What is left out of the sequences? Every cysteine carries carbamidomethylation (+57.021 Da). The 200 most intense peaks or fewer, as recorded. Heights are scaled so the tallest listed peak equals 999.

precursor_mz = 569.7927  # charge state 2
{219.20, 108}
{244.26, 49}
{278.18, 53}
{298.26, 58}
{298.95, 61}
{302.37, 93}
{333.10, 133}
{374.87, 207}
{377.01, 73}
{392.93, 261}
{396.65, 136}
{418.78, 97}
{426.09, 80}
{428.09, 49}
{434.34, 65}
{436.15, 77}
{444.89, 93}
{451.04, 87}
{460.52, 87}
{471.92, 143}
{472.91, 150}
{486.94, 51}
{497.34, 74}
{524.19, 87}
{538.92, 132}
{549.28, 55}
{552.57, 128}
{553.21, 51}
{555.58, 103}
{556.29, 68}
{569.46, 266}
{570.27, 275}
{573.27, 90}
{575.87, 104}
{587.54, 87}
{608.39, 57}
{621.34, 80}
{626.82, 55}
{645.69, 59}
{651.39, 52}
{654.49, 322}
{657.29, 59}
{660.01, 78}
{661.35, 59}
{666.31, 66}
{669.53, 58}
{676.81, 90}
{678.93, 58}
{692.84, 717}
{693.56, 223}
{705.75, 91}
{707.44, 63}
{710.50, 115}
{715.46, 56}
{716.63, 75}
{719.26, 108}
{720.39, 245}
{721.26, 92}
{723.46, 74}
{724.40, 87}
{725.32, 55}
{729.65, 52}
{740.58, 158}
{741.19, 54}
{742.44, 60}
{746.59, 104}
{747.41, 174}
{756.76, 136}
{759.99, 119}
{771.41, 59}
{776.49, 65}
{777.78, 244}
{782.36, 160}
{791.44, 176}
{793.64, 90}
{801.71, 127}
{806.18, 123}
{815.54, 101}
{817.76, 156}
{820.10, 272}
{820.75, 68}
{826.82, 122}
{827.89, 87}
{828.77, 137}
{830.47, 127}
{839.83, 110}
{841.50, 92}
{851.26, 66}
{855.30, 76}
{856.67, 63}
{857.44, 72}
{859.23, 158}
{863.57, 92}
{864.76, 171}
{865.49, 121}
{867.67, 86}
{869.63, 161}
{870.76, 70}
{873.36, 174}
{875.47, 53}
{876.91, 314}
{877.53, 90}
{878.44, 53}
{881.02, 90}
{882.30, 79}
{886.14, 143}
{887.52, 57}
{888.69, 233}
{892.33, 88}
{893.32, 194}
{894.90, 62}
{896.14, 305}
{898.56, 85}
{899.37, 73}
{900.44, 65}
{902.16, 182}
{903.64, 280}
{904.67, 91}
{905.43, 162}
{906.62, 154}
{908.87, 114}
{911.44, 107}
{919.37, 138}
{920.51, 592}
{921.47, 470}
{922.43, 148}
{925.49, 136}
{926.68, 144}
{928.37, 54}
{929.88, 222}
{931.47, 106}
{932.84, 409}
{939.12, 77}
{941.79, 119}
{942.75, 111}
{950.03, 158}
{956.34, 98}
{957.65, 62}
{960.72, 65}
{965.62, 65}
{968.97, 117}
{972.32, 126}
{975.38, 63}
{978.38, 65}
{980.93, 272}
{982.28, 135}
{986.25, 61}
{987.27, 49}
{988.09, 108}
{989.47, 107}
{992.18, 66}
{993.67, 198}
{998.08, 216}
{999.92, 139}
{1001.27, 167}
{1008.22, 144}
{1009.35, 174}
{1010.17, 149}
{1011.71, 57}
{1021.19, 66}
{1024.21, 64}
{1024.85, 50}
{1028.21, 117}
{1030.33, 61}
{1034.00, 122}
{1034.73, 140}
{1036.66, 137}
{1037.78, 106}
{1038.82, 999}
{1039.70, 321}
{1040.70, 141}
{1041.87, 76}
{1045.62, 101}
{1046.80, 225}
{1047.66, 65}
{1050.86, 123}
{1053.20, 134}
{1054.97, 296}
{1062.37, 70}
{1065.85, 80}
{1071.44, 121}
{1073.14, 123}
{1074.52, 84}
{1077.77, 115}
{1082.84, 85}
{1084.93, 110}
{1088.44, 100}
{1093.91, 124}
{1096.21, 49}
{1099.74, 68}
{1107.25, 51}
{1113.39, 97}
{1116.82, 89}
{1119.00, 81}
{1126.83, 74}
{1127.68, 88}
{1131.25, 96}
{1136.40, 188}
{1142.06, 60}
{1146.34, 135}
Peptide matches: none found
Observed mass: 1137.571 Da

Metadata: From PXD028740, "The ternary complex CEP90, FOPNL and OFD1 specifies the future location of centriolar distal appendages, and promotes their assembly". Taxon: Homo sapiens. Conditions of this sample: strain: HEK293 Flp-In T-REx; material: centrosome-nucleus complexes; extract: streptavidin pull-down (BioID). Digestion: trypsin. Data were collected with CID fragmentation on Orbitrap Fusion. Expect fragment mass errors of up to 0.5 m/z.